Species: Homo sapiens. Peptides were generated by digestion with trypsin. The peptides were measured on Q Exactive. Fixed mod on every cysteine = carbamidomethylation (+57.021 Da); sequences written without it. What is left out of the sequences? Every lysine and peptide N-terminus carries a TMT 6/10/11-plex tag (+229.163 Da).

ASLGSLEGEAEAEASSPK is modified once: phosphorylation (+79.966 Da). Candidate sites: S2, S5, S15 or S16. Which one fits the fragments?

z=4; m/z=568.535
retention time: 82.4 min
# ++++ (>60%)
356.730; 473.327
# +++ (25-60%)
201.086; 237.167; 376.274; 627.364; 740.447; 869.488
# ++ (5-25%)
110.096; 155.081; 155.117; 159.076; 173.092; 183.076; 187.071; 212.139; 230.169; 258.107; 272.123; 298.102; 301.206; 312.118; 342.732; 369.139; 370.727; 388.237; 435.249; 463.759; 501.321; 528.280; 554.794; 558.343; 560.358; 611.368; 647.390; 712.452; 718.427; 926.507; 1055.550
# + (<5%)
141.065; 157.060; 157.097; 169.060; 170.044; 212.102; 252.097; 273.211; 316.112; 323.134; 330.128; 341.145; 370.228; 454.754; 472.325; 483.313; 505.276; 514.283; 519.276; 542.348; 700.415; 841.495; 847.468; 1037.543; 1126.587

Take b2 at 388.237, b3 at 501.321 and b4 at 558.343: this evidence fits S5 and not S2. The ion evidence from y4 at 647.390, y5 at 718.427 and y6 at 847.468 matches a modified S5 and not a modification on S15. It is S5, and not S16, that fits y3 at 560.358, y4 at 647.390 and y5 at 718.427. The modification resides on S5; written in full, ASLGS[Phospho]LEGEAEAEASSPK.

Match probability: 0.99
Peaks accounted for: y2 473.327 | y1 376.274 | b5-H3PO4 627.364 | int(EA) 201.086 | b7-H3PO4 869.488 | y2++ 237.167 | b6-H3PO4 740.447 | b3 501.321 | whole tag 230.169 | int(EG) 187.071 | b2 388.237 | y4 647.390 | y3 560.358 | b4 558.343 | b9-H3PO4 1055.550 | b8-H3PO4 926.507 | int(EA-H2O) 183.076 | int(GEA) 258.107 | int(EA-CO) 173.092 | int(AEA) 272.123 | b1 301.206 | y5 718.427 | int(EAE-H2O) 312.118 | int(EGE-H2O) 298.102 | int(AS) 159.076 | int(AS-H2O) 141.065 | int(EGE) 316.112 | y5-H2O 700.415 | y3-H2O 542.348 | b10-H3PO4 1126.587 | y6 847.468 | b3-H2O 483.313 | int(EAE) 330.128 | b2-H2O 370.228 | int(EG-H2O) 169.060 | a1 273.211